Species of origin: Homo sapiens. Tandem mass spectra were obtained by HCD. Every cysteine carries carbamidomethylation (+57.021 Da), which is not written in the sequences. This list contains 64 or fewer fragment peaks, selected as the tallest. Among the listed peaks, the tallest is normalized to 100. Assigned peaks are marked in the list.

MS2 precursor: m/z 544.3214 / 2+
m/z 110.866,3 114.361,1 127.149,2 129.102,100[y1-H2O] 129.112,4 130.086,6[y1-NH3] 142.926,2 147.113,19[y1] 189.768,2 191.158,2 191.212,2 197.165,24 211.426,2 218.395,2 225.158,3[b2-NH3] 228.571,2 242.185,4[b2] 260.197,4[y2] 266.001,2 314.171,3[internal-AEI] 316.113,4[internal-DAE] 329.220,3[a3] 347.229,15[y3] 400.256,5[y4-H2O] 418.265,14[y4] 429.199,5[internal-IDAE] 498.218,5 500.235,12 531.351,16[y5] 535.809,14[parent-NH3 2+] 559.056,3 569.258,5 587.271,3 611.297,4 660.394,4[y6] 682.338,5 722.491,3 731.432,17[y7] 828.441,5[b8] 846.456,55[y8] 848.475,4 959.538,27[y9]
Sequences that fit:
1. KIDAEIASLK - firm
Calculated mass: 1086.6285 Da
Organism: Homo sapiens
Order taken from the database: none